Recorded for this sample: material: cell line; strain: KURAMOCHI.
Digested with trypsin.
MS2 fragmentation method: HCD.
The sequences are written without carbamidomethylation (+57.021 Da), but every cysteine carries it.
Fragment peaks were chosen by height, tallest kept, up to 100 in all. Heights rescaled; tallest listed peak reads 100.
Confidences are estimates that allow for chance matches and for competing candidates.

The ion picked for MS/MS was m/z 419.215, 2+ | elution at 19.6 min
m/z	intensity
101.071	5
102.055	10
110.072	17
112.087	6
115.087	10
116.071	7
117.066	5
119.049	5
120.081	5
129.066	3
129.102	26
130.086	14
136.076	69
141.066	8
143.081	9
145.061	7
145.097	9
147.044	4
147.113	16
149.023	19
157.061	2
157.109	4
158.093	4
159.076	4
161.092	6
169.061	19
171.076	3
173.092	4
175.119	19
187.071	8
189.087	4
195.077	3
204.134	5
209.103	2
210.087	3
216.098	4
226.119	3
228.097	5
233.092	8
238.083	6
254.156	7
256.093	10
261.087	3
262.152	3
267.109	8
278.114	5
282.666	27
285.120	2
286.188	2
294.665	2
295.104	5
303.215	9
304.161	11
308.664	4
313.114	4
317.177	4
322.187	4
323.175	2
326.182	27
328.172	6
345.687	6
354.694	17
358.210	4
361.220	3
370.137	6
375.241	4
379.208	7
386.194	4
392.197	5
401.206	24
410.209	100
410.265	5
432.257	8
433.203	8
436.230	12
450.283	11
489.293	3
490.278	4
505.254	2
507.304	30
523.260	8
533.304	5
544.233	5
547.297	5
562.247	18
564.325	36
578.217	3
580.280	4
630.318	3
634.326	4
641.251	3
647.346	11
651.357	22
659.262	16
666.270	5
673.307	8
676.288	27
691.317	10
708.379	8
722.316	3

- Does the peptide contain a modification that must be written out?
  No, none to report.

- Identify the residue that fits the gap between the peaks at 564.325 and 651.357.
  The peaks are 87.032 apart, matching serine (S) with residue mass 87.032.

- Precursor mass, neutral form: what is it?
  Mass (neutral) 836.415 Da, computed as (m/z − 1.00728) × 2.

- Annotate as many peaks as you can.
  147.113 y1, 303.215 y2, 450.283 y3, 507.304 y4, 254.156 y4++, 564.325 y5, 282.666 y5++, 651.357 y6, 326.182 y6++, 708.379 y7, 354.694 y7++, 187.071 b2, 691.317 b7, 129.102 y1-H2O, 130.086 y1-NH3, 286.188 y2-NH3, 489.293 y4-H2O, 490.278 y4-NH3, 547.297 y5-NH3, 634.326 y6-NH3, 317.177 y6-H2O++, 345.687 y7-H2O++, 169.061 b2-H2O, 256.093 b3-H2O, 313.114 b4-H2O, 370.137 b5-H2O, 673.307 b7-H2O, 102.055 a1, 159.076 a2, 410.209 precursor-H2O++, 117.066 GS-CO internal, 145.061 GS internal, 112.087 R-NH3 immonium, 120.081 F immonium

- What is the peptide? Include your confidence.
  EGSGGFRK
Probability: 99%

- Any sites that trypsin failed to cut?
  1, on the C-terminal side of R7.